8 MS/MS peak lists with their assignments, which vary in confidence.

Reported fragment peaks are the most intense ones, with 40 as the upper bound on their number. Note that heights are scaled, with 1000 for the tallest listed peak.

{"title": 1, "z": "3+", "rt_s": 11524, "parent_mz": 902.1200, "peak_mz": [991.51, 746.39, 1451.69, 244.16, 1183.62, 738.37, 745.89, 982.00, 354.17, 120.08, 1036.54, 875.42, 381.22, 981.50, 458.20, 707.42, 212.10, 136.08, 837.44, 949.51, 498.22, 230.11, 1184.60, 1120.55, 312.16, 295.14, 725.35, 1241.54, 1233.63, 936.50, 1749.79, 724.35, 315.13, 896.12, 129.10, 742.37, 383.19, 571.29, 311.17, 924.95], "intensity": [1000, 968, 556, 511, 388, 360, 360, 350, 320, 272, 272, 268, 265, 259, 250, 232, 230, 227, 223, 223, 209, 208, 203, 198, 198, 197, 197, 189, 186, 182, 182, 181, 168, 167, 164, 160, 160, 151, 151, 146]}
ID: QTVADQVLVGSYC(cam)VFSNQGGLVHPK selected as M+1 (confidence 90%)
Molecular formula: C119H187N33O37S | From protein: Eukaryotic translation initiation factor 6 (EIF6, P56537) | Protein's organism: Homo sapiens | Neutral mass: 2703.338 Da (M+1 peak)
Ion assignments: 244.16 y2+, 1183.62 y11+, 982.00 y18++ 13C, 120.08 imm. F, 1036.54 y10+, 875.42 y16++, 381.22 y3+, 981.50 y18++, 707.42 y7+, 212.10 b2-H2O+, 136.08 imm. Y, 837.44 b8-H2O+, 949.51 y9+, 498.22 b5-NH3+, 230.11 b2+, 312.16 b3-NH3+, 725.35 b7-NH3+, 936.50 b9-H2O+, 724.35 b7-H2O+, 315.13 ADQ internal, 896.12 precursor-NH3+++, 129.10 y1-H2O+, 742.37 b7+, 383.19 b4-NH3+, 311.17 b3-H2O+, 924.95 y17++

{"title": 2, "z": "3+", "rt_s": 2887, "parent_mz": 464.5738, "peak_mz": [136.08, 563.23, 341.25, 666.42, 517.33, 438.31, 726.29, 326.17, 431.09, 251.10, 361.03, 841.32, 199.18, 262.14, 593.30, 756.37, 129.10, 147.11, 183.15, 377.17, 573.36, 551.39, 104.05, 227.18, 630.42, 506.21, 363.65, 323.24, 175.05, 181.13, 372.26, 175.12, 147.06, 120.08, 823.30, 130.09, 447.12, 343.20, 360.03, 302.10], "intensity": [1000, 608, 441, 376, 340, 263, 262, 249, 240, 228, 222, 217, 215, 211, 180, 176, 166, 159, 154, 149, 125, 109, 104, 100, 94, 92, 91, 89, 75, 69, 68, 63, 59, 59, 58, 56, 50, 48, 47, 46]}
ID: KLVPLDYGEDDK (confidence 99%)
Molecular formula: C62H98N14O22 | From protein: RNA-binding protein 25 (RBM25, P49756) | Protein's organism: Homo sapiens | Neutral mass: 1390.700 Da
Ion assignments: 136.08 imm. Y, 563.23 y5+, 341.25 b3+, 666.42 b6+, 438.31 b4+, 726.29 y6+, 326.17 PLD internal, 841.32 y7+, 262.14 y2+, 129.10 y1-H2O+, 147.11 y1+, 377.17 y3+, 551.39 b5+, 506.21 y4+, 363.65 y6++, 323.24 b3-H2O+, 823.30 y7-H2O+, 130.09 y1-NH3+, 302.10 GED internal

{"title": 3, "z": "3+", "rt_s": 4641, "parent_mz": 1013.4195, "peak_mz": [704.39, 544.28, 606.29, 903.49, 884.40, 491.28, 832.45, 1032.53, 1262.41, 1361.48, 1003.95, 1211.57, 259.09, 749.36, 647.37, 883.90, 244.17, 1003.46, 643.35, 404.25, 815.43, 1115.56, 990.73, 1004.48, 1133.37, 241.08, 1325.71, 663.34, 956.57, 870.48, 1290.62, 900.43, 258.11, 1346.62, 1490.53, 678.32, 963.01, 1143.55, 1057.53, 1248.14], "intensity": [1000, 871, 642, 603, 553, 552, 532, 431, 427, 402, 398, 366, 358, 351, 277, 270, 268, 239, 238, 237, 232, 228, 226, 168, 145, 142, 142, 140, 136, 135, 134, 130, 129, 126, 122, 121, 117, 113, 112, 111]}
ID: EGDGEEEEEEEVEEEEQEAQGGVSGSLK selected as M+1 (confidence 90%)
Molecular formula: C120H185N31O61 | From protein: Bromodomain and PHD finger-containing protein 3 (BRPF3, Q9ULD4) | Protein's organism: Homo sapiens | Neutral mass: 3037.237 Da (M+1 peak)
Ion assignments: 704.39 y8+, 903.49 y10+, 491.28 y5+, 832.45 y9+, 1032.53 y11+, 1262.41 b11+, 1361.48 b12+, 259.09 EE internal, 647.37 y7+, 404.25 y4+, 815.43 y9-NH3+, 1133.37 b10+, 241.08 EE-H2O internal, 258.11 EQ internal, 1490.53 b13+, 1143.55 y12-NH3+

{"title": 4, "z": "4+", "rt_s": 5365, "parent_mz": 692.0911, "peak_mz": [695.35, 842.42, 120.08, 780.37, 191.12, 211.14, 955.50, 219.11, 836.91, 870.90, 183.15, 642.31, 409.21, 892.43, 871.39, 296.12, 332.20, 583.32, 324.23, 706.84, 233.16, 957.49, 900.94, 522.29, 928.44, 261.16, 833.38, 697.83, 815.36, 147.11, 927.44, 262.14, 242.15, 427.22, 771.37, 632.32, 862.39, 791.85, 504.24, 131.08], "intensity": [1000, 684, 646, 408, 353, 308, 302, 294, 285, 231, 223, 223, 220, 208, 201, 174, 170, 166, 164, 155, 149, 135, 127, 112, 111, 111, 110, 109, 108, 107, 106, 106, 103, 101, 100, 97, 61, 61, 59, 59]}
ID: GTTGTQASFLQLFEGDDHKVEQLDK selected as M+1 (confidence 90%)
Molecular formula: C120H186N32O43 | From protein: Adenylosuccinate lyase (ADSL, P30566) | Protein's organism: Homo sapiens | Neutral mass: 2764.335 Da (M+1 peak)
Ion assignments: 120.08 imm. F, 780.37 y13++, 836.91 y14++, 642.31 y11++, 892.43 y15-NH3++, 706.84 y12++, 957.49 y16++, 900.94 y15++, 833.38 b9-H2O+, 697.83 y12-H2O++, 147.11 y1+, 262.14 y2+, 771.37 y13-H2O++, 632.32 y5+, 131.08 a2+

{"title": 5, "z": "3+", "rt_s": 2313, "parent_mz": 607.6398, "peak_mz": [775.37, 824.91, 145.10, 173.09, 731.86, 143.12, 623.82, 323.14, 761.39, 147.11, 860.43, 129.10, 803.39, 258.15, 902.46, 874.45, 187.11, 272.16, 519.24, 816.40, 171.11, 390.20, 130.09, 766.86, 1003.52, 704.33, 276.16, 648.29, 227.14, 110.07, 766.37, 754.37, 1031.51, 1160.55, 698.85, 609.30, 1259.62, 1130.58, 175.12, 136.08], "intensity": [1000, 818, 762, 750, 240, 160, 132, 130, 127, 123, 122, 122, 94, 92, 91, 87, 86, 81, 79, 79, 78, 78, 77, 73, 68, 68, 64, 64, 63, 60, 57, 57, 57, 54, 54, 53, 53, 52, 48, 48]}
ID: TAVSSELRTEVEENQ(deam)K (confidence 95%)
Molecular formula: C74H125N21O32 | From protein: UDP-glucose:glycoprotein glucosyltransferase 1 (UGGT1, Q9NYU2) | Protein's organism: Homo sapiens | Neutral mass: 1819.898 Da
Ion assignments: 775.37 y13++, 824.91 y14++, 145.10 a2+, 173.09 b2+, 731.86 y12++, 143.12 AV-CO internal, 623.82 y10++, 147.11 y1+, 860.43 y15++, 129.10 y1-H2O+, 258.15 y2-H2O+, 187.11 VS internal, 272.16 b3+, 519.24 y4+, 816.40 y14-NH3++, 171.11 AV internal, 390.20 y3+, 130.09 y1-NH3+, 766.86 y13-NH3++, 276.16 y2+, 648.29 y5+, 766.37 y13-H2O++

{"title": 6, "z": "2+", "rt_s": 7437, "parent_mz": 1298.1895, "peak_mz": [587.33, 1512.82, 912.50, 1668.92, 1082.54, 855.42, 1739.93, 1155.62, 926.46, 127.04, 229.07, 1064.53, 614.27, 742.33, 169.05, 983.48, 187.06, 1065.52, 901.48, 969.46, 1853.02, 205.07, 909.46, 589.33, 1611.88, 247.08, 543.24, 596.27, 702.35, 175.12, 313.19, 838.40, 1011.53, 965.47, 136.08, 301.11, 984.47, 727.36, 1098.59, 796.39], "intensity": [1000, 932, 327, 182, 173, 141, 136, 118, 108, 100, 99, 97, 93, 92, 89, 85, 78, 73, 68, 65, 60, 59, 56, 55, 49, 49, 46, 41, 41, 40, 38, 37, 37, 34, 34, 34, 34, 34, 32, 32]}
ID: GGGEELAQLAGVPFLGSVPLDPALMR selected as M+1 (confidence 90%)
Molecular formula: C116H188N30O35S | From protein: Cytosolic Fe-S cluster assembly factor NUBP2 (NUBP2, Q9Y5Y2) | Protein's organism: Homo sapiens | Neutral mass: 2594.364 Da (M+1 peak)
Ion assignments: 587.33 y5+, 1512.82 y14+, 912.50 y8+, 1668.92 y16+, 1082.54 b12+, 855.42 b9+, 1739.93 y17+, 1155.62 y11+, 926.46 b10+, 1064.53 b12-H2O+, 614.27 b7+, 742.33 b8+, 983.48 b11+, 1065.52 b12-NH3+, 1853.02 y18+, 1611.88 y15+, 543.24 b6+, 596.27 b7-H2O+, 702.35 y6+, 175.12 y1+, 313.19 LAQ internal, 838.40 b9-NH3+, 965.47 b11-H2O+, 301.11 b4+, 1098.59 y10+

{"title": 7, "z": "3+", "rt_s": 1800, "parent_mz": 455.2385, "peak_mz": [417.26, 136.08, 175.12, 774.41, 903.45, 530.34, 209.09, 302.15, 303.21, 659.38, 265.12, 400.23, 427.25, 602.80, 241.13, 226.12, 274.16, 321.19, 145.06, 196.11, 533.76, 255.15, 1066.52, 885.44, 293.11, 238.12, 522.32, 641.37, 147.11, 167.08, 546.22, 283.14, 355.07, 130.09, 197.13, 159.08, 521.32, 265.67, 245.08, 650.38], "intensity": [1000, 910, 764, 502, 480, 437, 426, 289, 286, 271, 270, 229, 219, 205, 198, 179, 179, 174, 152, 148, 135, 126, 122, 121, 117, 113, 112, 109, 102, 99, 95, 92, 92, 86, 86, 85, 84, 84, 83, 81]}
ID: (ac)-VRYEDEINKR (confidence 99%)
Molecular formula: C58H94N18O20 | From protein: Keratin, type II cytoskeletal 75 (KRT75, O95678) | Protein's organism: Homo sapiens | Neutral mass: 1362.694 Da
Ion assignments: 417.26 y3+, 136.08 imm. Y, 175.12 y1+, 774.41 y6+, 903.45 y7+, 530.34 y4+, 303.21 y2+, 659.38 y5+, 265.12 YE-CO internal, 400.23 y3-NH3+, 602.80 y9-H2O++, 321.19 y5-H2O++, 533.76 y8++, 1066.52 y8+, 885.44 y7-H2O+, 293.11 YE internal, 641.37 y5-H2O+, 265.67 y4++, 245.08 ED internal

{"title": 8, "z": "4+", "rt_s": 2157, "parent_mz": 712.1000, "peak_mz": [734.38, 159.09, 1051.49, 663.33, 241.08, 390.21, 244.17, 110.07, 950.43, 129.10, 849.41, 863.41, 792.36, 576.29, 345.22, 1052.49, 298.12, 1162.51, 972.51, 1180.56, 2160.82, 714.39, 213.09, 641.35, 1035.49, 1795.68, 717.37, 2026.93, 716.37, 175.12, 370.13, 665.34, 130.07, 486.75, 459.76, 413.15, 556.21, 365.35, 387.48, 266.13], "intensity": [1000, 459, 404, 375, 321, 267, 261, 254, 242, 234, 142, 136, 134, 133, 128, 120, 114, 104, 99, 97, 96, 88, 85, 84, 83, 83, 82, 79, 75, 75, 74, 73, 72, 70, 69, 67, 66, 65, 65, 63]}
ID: KNNRQPYAVSELAGHQ(deam)TSAESWGTGR (confidence 75%); else KNNRQPYAVSELAGHQTSAESWGTGR selected as M+1 (confidence 10%)
A deamidated peptide is hard to tell from a heavier isotope of the unmodified one.
From protein: Large ribosomal subunit protein uL4 (RPL4, P36578) | Protein's organism: Homo sapiens | Neutral mass: 2844.371 Da
Ion assignments, assuming the first: 159.09 imm. W, 1051.49 y10+, 663.33 y6+, 390.21 y4+, 110.07 imm. H, 950.43 y9+, 863.41 y8+, 792.36 y7+, 576.29 y5+, 1162.51 y11-H2O+, 972.51 b8+, 641.35 b5+, 175.12 y1+, 266.13 AGH internal

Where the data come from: The specimen is from Homo sapiens. Digest: trypsin. The spectra were recorded with HCD fragmentation.